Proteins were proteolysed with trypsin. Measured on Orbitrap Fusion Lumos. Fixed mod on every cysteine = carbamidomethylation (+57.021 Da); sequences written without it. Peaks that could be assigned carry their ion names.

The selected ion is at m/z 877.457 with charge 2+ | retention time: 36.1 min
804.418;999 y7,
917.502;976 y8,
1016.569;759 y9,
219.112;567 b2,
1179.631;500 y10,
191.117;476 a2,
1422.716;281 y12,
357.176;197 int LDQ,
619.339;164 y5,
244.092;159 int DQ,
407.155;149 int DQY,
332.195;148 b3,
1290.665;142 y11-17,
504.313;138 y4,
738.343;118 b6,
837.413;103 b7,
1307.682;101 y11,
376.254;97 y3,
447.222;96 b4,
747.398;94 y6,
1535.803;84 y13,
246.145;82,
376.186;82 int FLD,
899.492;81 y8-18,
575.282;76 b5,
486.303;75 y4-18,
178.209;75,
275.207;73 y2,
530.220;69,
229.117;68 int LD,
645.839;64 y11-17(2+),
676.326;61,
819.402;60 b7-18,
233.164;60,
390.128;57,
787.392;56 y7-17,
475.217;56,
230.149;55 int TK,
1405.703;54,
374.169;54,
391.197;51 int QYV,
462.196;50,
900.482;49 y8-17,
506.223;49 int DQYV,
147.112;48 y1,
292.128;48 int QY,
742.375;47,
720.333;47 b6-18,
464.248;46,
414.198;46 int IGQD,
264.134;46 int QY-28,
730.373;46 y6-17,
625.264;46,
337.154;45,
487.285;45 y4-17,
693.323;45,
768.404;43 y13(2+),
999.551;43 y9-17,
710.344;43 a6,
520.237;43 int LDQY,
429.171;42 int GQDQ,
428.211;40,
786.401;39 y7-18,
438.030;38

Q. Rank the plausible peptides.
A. AFLDQYVIGQDQTKK
ID confidence: 99%
Runners-up: nothing close